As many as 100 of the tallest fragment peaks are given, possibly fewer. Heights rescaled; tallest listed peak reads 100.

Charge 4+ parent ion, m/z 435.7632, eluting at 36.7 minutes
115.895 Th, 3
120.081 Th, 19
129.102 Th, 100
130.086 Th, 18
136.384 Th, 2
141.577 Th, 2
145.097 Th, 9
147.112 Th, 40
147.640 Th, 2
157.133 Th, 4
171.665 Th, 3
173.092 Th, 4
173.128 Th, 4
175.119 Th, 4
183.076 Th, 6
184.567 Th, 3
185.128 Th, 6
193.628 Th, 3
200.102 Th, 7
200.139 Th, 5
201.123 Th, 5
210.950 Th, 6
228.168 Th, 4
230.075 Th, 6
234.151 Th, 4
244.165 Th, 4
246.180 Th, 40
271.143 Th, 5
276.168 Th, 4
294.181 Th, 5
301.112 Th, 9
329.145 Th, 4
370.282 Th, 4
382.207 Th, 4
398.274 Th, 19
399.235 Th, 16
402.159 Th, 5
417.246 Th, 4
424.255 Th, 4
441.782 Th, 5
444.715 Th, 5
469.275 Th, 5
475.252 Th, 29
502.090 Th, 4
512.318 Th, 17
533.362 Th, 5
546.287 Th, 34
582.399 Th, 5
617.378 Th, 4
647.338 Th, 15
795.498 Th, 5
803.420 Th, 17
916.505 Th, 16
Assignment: AKAQIALKLGVTANDVK, probability 0.99
Formula: C77H138N22O23; Monoisotopic mass: 1739.0305 Da; Backbone bonds with an ion: 10 of 16; Source protein: Malate dehydrogenase, cytoplasmic (MDH1, P40925); Position in protein: 163-179; Taxon: Homo sapiens
Peak annotations:
y1 147.112
y2 246.180
y4 475.252
y5 546.287
y6 647.338
y8 803.420
y9 916.505
b2 200.139
b4 399.235
b5 512.318
y1-H2O 129.102
y1-NH3 130.086
y2-H2O 228.168
b4-NH3 382.207
internal TA-CO 145.097
internal IA-CO 157.133
internal TA 173.092
internal VT-CO 173.128
internal IA 185.128
internal AQ 200.102
internal VT 201.123
internal ND 230.075
internal AND 301.112
internal NDV 329.145
internal KLGV 398.274
internal TAND 402.159

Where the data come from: The sample originates from Homo sapiens. The protein sample was treated with trypsin for digestion. Fragment ions were generated by HCD.